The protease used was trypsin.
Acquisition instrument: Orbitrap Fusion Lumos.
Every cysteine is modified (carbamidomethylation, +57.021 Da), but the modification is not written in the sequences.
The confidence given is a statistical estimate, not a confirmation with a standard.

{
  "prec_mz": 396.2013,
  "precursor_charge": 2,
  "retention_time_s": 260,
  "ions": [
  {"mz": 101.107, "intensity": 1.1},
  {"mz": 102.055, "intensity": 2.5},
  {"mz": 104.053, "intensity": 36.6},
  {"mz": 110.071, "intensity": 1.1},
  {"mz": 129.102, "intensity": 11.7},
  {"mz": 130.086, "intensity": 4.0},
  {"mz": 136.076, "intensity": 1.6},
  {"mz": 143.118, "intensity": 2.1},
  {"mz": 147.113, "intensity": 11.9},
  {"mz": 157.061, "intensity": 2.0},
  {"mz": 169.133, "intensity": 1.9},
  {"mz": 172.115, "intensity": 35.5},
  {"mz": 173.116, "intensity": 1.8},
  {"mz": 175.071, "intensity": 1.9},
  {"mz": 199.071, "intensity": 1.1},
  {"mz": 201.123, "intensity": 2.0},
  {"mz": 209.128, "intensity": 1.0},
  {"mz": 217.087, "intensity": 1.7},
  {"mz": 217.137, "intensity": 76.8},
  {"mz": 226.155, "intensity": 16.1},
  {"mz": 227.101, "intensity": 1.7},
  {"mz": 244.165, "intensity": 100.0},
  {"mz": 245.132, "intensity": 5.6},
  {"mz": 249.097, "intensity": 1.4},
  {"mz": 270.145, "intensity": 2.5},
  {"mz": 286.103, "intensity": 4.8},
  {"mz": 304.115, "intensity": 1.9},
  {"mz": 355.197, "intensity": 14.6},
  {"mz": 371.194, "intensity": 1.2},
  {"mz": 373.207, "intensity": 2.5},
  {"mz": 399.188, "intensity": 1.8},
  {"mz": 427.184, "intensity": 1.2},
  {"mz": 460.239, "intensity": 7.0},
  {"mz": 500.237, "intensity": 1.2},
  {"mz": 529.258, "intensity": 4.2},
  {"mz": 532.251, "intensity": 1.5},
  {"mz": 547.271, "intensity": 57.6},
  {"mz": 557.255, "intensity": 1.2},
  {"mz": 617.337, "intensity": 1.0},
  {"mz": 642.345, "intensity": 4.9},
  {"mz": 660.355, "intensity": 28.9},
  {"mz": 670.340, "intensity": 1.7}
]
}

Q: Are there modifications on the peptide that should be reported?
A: No, nothing to report.

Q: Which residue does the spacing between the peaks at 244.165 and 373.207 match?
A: With a residue mass of 129.043, glutamate (E) matches the gap of 129.042.

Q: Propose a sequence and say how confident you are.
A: MLSSEPK [0.99]

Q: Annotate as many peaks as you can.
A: y1 (147.113); y2 (244.165); y3 (373.207); y4 (460.239); y5 (547.271); y6 (660.355); b2 (245.132); y1-H2O (129.102); y1-NH3 (130.086); y2-H2O (226.155); y3-H2O (355.197); y5-H2O (529.258); y6-H2O (642.345); a2 (217.137); int SS-H2O (157.061); int SS (175.071); int LS (201.123); int EP (227.101); int SSE-H2O (286.103); int SSE (304.115); immonium K (101.107); immonium E (102.055); immonium M (104.053)